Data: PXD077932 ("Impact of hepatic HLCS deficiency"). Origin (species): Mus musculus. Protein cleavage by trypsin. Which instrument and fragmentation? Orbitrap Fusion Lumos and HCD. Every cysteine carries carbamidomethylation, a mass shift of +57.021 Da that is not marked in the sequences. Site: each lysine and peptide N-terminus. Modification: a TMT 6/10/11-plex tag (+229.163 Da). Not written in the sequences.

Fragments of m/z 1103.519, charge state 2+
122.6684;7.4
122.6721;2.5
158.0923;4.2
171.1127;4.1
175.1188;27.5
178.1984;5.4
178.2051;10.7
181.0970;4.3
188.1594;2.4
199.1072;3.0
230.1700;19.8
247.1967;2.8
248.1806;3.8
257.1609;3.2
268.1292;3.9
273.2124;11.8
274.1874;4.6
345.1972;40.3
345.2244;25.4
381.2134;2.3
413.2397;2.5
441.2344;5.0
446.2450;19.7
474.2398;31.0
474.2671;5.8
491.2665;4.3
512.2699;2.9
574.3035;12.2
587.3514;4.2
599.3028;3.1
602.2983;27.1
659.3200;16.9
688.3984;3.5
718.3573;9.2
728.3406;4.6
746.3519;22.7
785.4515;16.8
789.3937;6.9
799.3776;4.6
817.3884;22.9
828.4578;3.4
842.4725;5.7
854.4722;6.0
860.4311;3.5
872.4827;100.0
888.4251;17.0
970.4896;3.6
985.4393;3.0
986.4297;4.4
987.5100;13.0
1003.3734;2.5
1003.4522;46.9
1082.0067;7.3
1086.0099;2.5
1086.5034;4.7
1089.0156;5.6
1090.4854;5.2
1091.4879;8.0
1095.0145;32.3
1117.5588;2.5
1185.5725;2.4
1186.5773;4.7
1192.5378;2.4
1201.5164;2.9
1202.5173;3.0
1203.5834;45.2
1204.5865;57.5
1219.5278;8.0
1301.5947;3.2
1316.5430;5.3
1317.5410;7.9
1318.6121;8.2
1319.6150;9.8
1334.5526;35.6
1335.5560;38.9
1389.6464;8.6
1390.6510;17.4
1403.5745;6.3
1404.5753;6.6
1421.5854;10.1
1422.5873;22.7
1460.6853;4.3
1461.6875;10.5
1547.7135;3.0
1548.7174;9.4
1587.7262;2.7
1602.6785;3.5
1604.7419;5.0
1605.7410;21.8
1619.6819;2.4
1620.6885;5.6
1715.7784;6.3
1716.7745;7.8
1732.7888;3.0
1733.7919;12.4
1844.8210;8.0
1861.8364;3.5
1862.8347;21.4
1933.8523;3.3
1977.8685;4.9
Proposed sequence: DEQGSAADSEDSPTIEAVR (0.99)
Formula: C86[13C]4H145N24[15N]O39; Calculated monoisotopic mass: 2205.0236 Da; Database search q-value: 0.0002; Protein: Delta-aminolevulinic acid dehydratase (Alad, P10518); Position in protein: 88-106; Protein's organism: Mus musculus; Observed mass: 2205.023 Da
Marked peaks:
158.0923,y1-NH3
171.1127,int AV
175.1188,y1
181.0970,int PT-H2O
199.1072,int PT
230.1700,intact tag
257.1609,y2-NH3
274.1874,y2
345.1972,b1
345.2244,y3
413.2397,int IEAV
441.2344,int PTIE
446.2450,a2
474.2398,b2
474.2671,y4
512.2699,int PTIEA
574.3035,a3
587.3514,y5
602.2983,b3
659.3200,b4
688.3984,y6
718.3573,a5
728.3406,b5-H2O
746.3519,b5
785.4515,y7
789.3937,a6
799.3776,b6-H2O
817.3884,b6
854.4722,y8-H2O
860.4311,a7
872.4827,y8
888.4251,b7
970.4896,y9-NH3
985.4393,b8-H2O
986.4297,b8-NH3
987.5100,y9
1003.4522,b8
1090.4854,b9
1095.0145,parent-NH3++
1185.5725,y11-H2O
1201.5164,b10-H2O
1202.5173,b10-H2O iso1
1203.5834,y11
1204.5865,y11 iso1
1219.5278,b10
1301.5947,y12-NH3
1316.5430,b11-H2O
1317.5410,b11-H2O iso1
1318.6121,y12
1319.6150,y12 iso1
1334.5526,b11
1335.5560,b11 iso1
1389.6464,y13
1403.5745,b12-H2O
1404.5753,b12-H2O iso1
1421.5854,b12
1460.6853,y14
1547.7135,y15
1587.7262,y16-NH3
1604.7419,y16
1619.6819,b14